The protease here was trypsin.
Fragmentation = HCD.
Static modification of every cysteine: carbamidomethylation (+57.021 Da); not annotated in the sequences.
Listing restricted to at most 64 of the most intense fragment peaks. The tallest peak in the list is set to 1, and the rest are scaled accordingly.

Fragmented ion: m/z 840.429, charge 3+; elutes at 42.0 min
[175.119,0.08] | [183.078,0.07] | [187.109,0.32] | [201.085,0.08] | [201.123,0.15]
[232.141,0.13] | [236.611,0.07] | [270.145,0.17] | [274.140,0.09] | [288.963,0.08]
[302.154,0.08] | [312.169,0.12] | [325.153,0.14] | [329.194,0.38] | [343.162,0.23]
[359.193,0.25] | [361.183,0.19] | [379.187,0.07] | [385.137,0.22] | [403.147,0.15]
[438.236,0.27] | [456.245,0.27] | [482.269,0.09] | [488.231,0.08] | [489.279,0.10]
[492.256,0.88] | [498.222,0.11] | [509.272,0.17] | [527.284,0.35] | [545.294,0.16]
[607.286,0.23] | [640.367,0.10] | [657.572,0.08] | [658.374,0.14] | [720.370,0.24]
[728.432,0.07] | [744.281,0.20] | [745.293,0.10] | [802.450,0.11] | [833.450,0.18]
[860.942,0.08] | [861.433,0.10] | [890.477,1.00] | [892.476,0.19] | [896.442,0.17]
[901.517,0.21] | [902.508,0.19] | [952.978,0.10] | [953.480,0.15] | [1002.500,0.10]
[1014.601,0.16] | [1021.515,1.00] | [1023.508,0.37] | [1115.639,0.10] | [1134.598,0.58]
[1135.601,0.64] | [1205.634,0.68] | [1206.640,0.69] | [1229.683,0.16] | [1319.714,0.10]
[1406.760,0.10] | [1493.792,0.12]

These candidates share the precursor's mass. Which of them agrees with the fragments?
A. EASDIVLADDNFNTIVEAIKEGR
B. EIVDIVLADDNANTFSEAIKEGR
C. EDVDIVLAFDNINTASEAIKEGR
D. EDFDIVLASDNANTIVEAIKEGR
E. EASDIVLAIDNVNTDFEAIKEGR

A = EASDIVLADDNFNTIVEAIKEGR.

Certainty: 99%
Explained peaks: 175.119 (y1) | 183.078 (b2-H2O) | 201.085 (b2) | 232.141 (y2) | 361.183 (y3) | 385.137 (b4-H2O) | 403.147 (b4) | 489.279 (y4) | 498.222 (b5-H2O) | 802.450 (y7) | 860.942 (y15++) | 896.442 (y16++) | 901.517 (y8) | 952.978 (y17++) | 953.480 (y17++ 13C) | 1014.601 (y9) | 1115.639 (y10) | 1229.683 (y11)